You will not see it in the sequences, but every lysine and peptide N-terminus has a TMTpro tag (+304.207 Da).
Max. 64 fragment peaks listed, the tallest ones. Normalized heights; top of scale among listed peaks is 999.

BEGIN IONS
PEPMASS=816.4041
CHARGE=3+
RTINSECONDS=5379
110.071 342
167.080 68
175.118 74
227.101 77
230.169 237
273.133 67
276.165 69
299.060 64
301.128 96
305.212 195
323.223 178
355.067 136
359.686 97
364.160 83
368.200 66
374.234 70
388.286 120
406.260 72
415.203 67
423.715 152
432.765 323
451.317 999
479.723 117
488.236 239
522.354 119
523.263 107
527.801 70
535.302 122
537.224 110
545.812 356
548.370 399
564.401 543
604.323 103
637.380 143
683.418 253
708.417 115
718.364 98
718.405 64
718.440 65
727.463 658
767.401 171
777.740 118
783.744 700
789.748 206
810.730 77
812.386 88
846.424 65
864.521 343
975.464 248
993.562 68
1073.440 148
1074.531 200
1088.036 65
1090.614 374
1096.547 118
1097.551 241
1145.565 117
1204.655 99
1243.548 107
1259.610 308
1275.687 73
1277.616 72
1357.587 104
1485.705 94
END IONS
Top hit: TES[+79.9663]NQEVANPEHYIK (0.98)
Chemical formula: C91[13C]14H166N23[15N]4O37P | Monoisotopic mass: 2446.2027 Da | Error: -5.0 ppm | Backbone bonds with an ion: 11 of 14 | Observed mass: 2446.190 Da | Order not shown by the fragments: S3-E6
Fragment assignments: y1 +K (451.317), y2 +I (564.401), y3 +Y (727.463), y4 +H (864.521), y4^2 (432.765), y5 +E (993.562), y6 +P (1090.614), y6^2 (545.812), y7 +N (1204.655), y8 +A (1275.687), b1 +T (406.260), b2 +E (535.302), b6 (1073.440), b8 +VA (1243.548), b9 +N (1357.587), b3-H3PO4 (604.323), b4-H3PO4 (718.364), b5-H3PO4 (846.424), b6-H3PO4 (975.464), b7-H3PO4 (1074.531), b8-H3PO4 (1145.565), b9-H3PO4 (1259.610), b11-H3PO4 (1485.705), parent-H3PO4^3 (783.744), parent-NH3^3 (810.730), internal-PE (227.101), internal-HY-CO (273.133), internal-HY (301.128), internal-PEH (364.160), Imm-H (110.071), intact tag (305.212)

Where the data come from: The sample: fraction: 5. Proteolysis: trypsin. The experiment used HCD for fragmentation.